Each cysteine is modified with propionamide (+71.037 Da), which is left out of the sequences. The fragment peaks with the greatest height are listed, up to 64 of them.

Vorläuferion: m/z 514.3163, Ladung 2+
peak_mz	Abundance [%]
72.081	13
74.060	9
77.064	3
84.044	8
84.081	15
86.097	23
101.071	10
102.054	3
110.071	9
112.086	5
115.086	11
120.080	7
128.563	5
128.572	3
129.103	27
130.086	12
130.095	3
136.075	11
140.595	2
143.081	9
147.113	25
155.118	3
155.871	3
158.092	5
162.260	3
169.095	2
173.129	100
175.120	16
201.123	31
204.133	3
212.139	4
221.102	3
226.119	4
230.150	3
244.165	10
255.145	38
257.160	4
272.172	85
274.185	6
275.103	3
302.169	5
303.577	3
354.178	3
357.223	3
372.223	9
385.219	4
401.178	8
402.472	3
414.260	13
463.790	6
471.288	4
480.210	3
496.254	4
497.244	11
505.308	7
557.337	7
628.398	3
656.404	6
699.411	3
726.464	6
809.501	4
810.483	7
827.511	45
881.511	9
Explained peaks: 147.113 [y1], 372.223 [y3], 471.288 [y4], 726.464 [y6], 827.511 [y7], 414.260 [y7^2], 463.790 [y8^2], 201.123 [b2], 302.169 [b3], 557.337 [b5], 656.404 [b6], 881.511 [b8], 129.103 [y1-H2O], 130.086 [y1-NH3], 257.160 [y2-H2O], 809.501 [y7-H2O], 810.483 [y7-NH3], 74.060 [a1], 173.129 [a2], 505.308 [precursor-H2O^2], 226.119 [int. PQ], 357.223 [int. TVR], 72.081 [imm V], 84.044 [imm Q-NH3], 84.081 [imm K-NH3], 101.071 [imm Q], 112.086 [imm R-NH3]
Sequence: TVTVRVPQK (0.99)
Modifications: none
Theoretical neutral mass: 1026.6186 Da
Matched intensity: 55%
Backbone bonds with an ion: 6 of 8
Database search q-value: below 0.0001
Protein match: Aldehyde dehydrogenase, mitochondrial (ALDH2, P20000)
Protein's organism: Bos taurus
Observed mass: 1026.618 Da

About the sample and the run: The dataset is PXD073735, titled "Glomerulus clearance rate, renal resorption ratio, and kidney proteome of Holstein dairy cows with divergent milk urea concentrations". The sample is from Bos taurus. Sample conditions: strain: German Holstein; material: kidney cortex and medulla; medium: total mixed ration, 15% crude protein. The protein sample was treated with trypsin for digestion. The experiment used Q Exactive HF as its mass spectrometer.